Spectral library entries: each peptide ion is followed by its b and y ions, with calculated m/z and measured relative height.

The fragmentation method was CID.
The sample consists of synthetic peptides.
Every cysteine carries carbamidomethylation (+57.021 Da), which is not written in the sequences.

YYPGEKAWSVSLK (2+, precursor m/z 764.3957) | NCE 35
260.1969 1 y(2)
327.1339 2 b(2)
347.2289 2 y(3)
360.2080 1 y(6) 2+
395.7265 1 y(7) 2+
405.1951 1 b(7) 2+
446.2973 1 y(4)
459.7740 1 y(8) 2+
481.2082 1 b(4)
524.2953 1 y(9) 2+
533.3293 2 y(5)
541.7507 1 b(9) 2+
552.8060 1 y(10) 2+
591.2849 1 b(10) 2+
601.3324 100 y(11) 2+
610.2507 1 b(5)
682.8641 3 y(12) 2+
691.3430 1 b(12) 2+
719.4086 4 y(6)
738.3457 1 b(6)
790.4457 5 y(7)
809.3828 1 b(7)
918.5407 3 y(8)
995.4622 1 b(8)
1047.5834 1 y(9)
1082.4941 1 b(9)
1104.6047 2 y(10)
1181.5626 1 b(10)
1201.6576 12 y(11)
1268.5946 1 b(11)
1364.7208 1 y(12)
1381.6787 1 b(12)

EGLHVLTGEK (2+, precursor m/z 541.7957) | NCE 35
147.1128 1 y(1)
187.0713 4 b(2)
268.6450 1 b(5) 2+
276.1554 2 y(2)
300.1554 2 b(3)
325.1870 1 b(6) 2+
375.7109 1 b(7) 2+
392.2216 100 y(7) 2+
404.2216 1 b(8) 2+
437.2143 17 b(4)
468.7429 3 b(9) 2+
536.2827 4 b(5)
547.3086 86 y(5)
646.3770 100 y(6)
649.3668 11 b(6)
750.4145 7 b(7)
783.4359 44 y(7)
807.4359 3 b(8)
896.5200 2 y(8)
936.4785 23 b(9)
953.5414 1 y(9)

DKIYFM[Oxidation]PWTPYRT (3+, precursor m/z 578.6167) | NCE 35
220.1186 1 y(3) 2+
244.1292 12 b(2)
268.6450 17 y(4) 2+
276.1666 2 y(2)
319.1689 7 y(5) 2+
334.1761 1 b(5) 2+
357.2133 12 b(3)
407.6938 25 b(6) 2+
412.2085 1 y(6) 2+
439.2299 6 y(3)
460.7349 48 y(7) 2+
520.2766 15 b(4)
534.2526 74 y(8) 2+
536.2827 100 y(4)
549.2599 45 b(8) 2+
599.7837 90 b(9) 2+
607.7868 12 y(9) 2+
637.3304 63 y(5)
648.3101 2 b(10) 2+
667.3450 20 b(5)
729.8417 3 b(11) 2+
745.8605 8 y(11) 2+
807.8923 5 b(12) 2+
814.3804 44 b(6)
823.4097 3 y(6)
911.4332 2 b(7)
920.4625 27 y(7)
1067.4979 1 y(8)
1097.5125 3 b(8)
1198.5602 5 b(9)
1214.5663 1 y(9)

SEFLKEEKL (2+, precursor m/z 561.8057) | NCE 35
217.0819 44 b(2)
260.1969 10 y(2)
303.1683 1 b(5) 2+
323.6921 1 y(5) 2+
364.1503 47 b(3)
380.2342 1 y(6) 2+
389.2395 28 y(3)
432.2109 2 b(7) 2+
453.7684 100 y(7) 2+
477.2344 17 b(4)
496.2584 25 b(8) 2+
518.2820 28 y(4)
518.2897 28 y(8) 2+
605.3293 5 b(5)
646.3770 40 y(5)
734.3719 37 b(6)
759.4611 31 y(6)
863.4146 34 b(7)
906.5295 41 y(7)
991.5095 10 b(8)
1035.5721 1 y(8)

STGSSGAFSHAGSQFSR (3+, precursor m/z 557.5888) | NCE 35
175.1190 1 y(1)
189.0870 24 b(2)
205.1133 1 y(3) 2+
246.1084 1 b(3)
262.1510 1 y(2)
269.1426 1 y(4) 2+
312.6586 1 y(5) 2+
333.1405 6 b(4)
341.1694 1 y(6) 2+
376.6879 1 y(7) 2+
409.2194 4 y(3)
420.1725 5 b(5)
445.2174 14 y(8) 2+
460.1989 3 b(10) 2+
477.1940 1 b(6)
488.7334 29 y(9) 2+
495.7174 5 b(11) 2+
524.2281 1 b(12) 2+
537.2780 41 y(4)
548.2311 6 b(7)
562.2676 16 y(10) 2+
567.7441 1 b(13) 2+
597.7861 14 y(11) 2+
624.3100 4 y(5)
626.2969 92 y(12) 2+
631.7734 2 b(14) 2+
669.8129 100 y(13) 2+
681.3315 24 y(6)
695.2995 8 b(8)
713.3289 70 y(14) 2+
748.8237 1 b(16) 2+
752.3686 17 y(7)
782.3315 1 b(9)
792.3635 7 y(16) 2+
889.4275 2 y(8)
919.3904 1 b(10)
976.4595 1 y(9)
990.4276 1 b(11)
1047.4490 1 b(12)
1123.5280 1 y(10)
1134.4811 1 b(13)
1194.5651 1 y(11)
1251.5865 1 y(12)